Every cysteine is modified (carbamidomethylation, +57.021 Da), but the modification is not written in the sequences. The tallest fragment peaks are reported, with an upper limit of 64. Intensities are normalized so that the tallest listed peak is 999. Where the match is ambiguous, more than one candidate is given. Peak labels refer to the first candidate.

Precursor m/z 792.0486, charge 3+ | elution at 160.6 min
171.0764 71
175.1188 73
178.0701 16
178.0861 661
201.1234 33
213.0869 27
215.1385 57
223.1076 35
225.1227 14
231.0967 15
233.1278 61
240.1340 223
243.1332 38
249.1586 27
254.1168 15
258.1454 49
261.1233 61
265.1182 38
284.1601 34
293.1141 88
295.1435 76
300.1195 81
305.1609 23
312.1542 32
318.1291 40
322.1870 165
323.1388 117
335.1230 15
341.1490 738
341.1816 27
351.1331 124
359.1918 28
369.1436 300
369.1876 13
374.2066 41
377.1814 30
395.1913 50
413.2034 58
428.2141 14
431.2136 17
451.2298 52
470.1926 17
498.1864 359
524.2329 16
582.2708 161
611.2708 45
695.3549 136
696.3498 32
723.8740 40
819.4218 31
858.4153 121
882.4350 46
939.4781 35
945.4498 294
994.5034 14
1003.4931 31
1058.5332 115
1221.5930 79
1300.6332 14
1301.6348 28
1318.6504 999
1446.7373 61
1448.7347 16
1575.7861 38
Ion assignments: 175.1188 y1, 322.1870 y2, 451.2298 y3, 582.2708 y4, 695.3549 y5, 858.4153 y6, 945.4498 y7, 1058.5332 y8, 1221.5930 y9, 1318.6504 y10, 1446.7373 y11, 723.8740 y11^2+, 1575.7861 y12, 882.4350 y14^2+, 1003.4931 y16^2+, 369.1436 b2, 498.1864 b3, 611.2708 b4, 305.1609 y2-NH3, 1300.6332 y10-H2O, 994.5034 y16-H2O^2+, 351.1331 b2-H2O, 178.0861 a1, 341.1490 a2, 470.1926 a3, 201.1234 int IS, 213.0869 int TE-H2O, 215.1385 int EI-CO, 225.1227 int EI-H2O, 231.0967 int TE, 233.1278 int PY-CO, 240.1340 int EK-H2O, 243.1332 int EI, 258.1454 int EK, 261.1233 int PY, 265.1182 int YE-CO, 293.1141 int YE, 300.1195 int STE-H2O, 318.1291 int STE, 341.1816 int TEK-H2O, 359.1918 int TEK, 374.2066 int PYL, 431.2136 int EIST
Best candidate: (ac)-YYEISTEKPYLSYLMEFR
Probability correct: 0.90
PTMs: acetylation on the N-terminus
Calculated monoisotopic mass: 2373.1239 Da
Share of listed intensity explained: 88%
Bonds covered: 15 of 17
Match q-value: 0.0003
Protein: Coronin-2B (Coro2b, Q8BH44)
Location: 297-314
Precursor neutral mass: 2373.124 Da
Order taken from the database: Y1-Y2, S5-T6

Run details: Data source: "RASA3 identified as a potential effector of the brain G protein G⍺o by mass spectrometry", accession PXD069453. The sample material stems from Mus musculus. The sample: material: whole brain lysate immunoprecipitate; treatment: control IgG IP; extract: gel plug in-gel tryptic digest. Proteins were subjected to digestion with trypsin. The peptide ions were fragmented by HCD; the mass spectrometer was Q Exactive Plus.